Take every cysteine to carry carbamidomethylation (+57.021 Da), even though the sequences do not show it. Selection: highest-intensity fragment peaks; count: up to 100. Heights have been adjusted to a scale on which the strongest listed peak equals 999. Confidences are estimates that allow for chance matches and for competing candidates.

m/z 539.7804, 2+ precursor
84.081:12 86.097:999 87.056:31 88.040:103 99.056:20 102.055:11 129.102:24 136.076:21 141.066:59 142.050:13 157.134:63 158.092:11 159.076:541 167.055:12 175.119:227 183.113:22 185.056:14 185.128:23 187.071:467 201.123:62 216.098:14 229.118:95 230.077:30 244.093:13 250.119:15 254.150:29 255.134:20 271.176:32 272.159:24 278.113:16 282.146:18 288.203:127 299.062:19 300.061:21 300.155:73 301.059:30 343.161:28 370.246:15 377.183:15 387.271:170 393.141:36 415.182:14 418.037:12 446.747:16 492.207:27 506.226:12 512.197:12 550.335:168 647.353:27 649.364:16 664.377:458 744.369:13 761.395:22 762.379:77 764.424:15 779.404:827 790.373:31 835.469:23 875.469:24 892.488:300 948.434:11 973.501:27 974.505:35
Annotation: {"86.097": "L/I immonium", "87.056": "N immonium", "88.040": "a1", "136.076": "Y immonium", "157.134": "int AL-CO", "158.092": "y1-NH3", "159.076": "a2", "175.119": "y1", "185.128": "int AL", "187.071": "b2", "201.123": "int LD-CO", "229.118": "int LD", "230.077": "int DN", "250.119": "int NY-CO", "271.176": "y2-NH3", "272.159": "a3", "278.113": "int NY", "282.146": "b3-H2O", "288.203": "y2", "300.155": "b3", "343.161": "int LDN", "370.246": "y3-NH3", "377.183": "int NYV", "387.271": "y3", "393.141": "int DNY", "415.182": "b4", "446.747": "y7 2+", "492.207": "int DNYV", "506.226": "int LDNY", "512.197": "b5-NH3", "550.335": "y4", "647.353": "y5-NH3", "664.377": "y5", "761.395": "y6-H2O", "762.379": "y6-NH3", "779.404": "y6", "875.469": "y7-NH3", "892.488": "y7"}
Possible identities:
1) DALDNYVIR (prob. 99%)
Modified residues: none
Mass error: +0.7 ppm
Share of listed intensity explained: 91%
Bonds covered: 7 of 8
Source protein: Propionyl-CoA carboxylase alpha chain, mitochondrial (PCCA, P05165)
Residues: 468-476
Organism: Homo sapiens
Observed mass: 1077.546 Da
Residues whose order the peaks leave open: D1-A2

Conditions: Sample: Homo sapiens. Conditions of this sample: run type: fraction series; strain: Hep3B; material: cells; health: hepatocellular carcinoma; method: Q Exactive, data-dependent LC-MS/MS; fraction: fraction 23. Note that fragmentation was by HCD.